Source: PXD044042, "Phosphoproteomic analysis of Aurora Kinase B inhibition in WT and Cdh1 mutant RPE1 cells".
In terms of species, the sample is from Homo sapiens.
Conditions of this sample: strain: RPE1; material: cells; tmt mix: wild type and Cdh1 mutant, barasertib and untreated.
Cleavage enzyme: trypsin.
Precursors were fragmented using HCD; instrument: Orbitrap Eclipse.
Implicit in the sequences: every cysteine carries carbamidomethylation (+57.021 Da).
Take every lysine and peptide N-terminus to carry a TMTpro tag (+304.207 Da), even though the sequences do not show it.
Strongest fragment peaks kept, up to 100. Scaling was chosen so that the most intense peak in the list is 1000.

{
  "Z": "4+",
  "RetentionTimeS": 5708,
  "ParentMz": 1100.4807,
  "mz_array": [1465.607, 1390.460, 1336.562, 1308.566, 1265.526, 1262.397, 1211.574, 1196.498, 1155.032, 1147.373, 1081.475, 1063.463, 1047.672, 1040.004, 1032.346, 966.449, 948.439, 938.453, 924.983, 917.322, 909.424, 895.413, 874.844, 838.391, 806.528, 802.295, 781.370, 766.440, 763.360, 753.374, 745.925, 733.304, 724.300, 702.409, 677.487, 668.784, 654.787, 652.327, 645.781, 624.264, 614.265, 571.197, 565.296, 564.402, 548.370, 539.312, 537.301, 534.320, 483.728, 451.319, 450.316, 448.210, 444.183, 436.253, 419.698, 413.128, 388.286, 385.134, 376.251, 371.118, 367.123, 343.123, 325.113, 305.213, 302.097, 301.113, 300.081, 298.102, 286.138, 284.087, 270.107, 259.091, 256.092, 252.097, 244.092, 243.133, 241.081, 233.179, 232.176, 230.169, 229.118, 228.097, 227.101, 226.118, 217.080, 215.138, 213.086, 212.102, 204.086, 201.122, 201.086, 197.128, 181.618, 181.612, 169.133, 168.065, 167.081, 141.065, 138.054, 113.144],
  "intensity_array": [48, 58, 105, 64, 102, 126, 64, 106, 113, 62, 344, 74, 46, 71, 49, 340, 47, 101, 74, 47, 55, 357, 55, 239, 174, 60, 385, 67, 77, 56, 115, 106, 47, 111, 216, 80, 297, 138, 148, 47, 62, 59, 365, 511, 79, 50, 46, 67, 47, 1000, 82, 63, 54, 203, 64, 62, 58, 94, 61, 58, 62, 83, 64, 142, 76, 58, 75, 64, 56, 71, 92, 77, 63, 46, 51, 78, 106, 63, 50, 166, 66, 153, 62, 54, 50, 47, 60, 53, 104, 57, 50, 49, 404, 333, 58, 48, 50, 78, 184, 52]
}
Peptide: MESEGGADDS[Phospho]AEEGDLLDDDDNEDRGDDQLELIK
Estimated probability: 0.99
Calculated monoisotopic mass: 4397.8987 Da
Precursor error: -1.1 ppm
Share of listed intensity explained: 56%
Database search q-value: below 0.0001
Organism: Homo sapiens
Observed mass: 4397.894 Da
Annotation: y1 at 451.319, y2 at 564.402, y3 at 677.487, y4 at 806.528, y6 at 1047.672, y10^2 at 745.925, y13^2 at 924.983, y15^2 at 1040.004, y17^2 at 1155.032, y18^2 at 1211.574, b1 at 436.253, b2 at 565.296, b3 at 652.327, b4 at 781.370, b5 at 838.391, b6 at 895.413, b7 at 966.449, b8 at 1081.475, b9 at 1196.498, b4-18 at 763.360, b7-18 at 948.439, b8-18 at 1063.463, b10-98 at 1265.526, b11-98 at 1336.562, b12-98 at 1465.607, a2 at 537.301, a4 at 753.374, a7 at 938.453, internal AE at 201.086, internal DL-28 at 201.122, internal LE-28 at 215.138, internal ES at 217.080, internal DL at 229.118, internal EE-18 at 241.081, internal LE at 243.133, internal NE at 244.092, internal EE at 259.091, internal GDL at 286.138, internal GGAD at 301.113, internal ADD at 302.097, internal DRGD at 444.183, cleaved tag at 305.213